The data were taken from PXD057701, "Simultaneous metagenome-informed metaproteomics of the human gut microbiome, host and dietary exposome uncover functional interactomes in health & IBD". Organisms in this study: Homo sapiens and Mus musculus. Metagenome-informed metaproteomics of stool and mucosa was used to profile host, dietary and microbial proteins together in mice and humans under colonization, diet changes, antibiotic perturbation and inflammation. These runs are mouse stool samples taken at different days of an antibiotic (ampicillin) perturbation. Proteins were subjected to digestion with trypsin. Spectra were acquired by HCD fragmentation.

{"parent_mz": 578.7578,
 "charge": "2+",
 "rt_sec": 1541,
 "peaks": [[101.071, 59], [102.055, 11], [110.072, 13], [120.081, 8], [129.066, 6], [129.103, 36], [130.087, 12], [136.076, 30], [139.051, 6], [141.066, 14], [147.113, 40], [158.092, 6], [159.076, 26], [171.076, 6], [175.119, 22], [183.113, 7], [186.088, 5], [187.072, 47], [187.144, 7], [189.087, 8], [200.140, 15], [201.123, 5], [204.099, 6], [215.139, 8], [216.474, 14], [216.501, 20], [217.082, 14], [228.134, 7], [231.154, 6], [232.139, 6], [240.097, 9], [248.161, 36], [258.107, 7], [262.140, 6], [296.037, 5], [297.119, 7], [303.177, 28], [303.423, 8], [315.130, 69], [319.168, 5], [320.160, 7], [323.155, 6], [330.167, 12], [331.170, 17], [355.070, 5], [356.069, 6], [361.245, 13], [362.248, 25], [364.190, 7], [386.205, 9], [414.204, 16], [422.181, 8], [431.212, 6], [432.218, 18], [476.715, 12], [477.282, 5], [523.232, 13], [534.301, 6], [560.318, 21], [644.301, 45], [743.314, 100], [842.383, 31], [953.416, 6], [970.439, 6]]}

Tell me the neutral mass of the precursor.
Mass (neutral) 1155.501 Da, computed as (m/z − 1.00728) × 2.

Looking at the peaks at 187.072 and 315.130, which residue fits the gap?
The spacing of 128.058 matches glutamine (Q), whose residue mass is 128.059.

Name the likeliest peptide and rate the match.
GEQVYGTCSGR
Estimated confidence: near certain, 99%

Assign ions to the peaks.
  101.07 immonium Q
  102.06 immonium E
  136.08 immonium Y
  158.09 y1-NH3
  159.08 a2
  175.12 y1
  187.07 b2
  232.14 y2
  297.12 b3-H2O
  315.13 b3
  320.16 internal VYG
  422.18 y4
  476.72 y9-H2O²⁺
  523.23 y5
  743.31 y7
  842.38 y8
  953.42 y9-NH3
  970.44 y9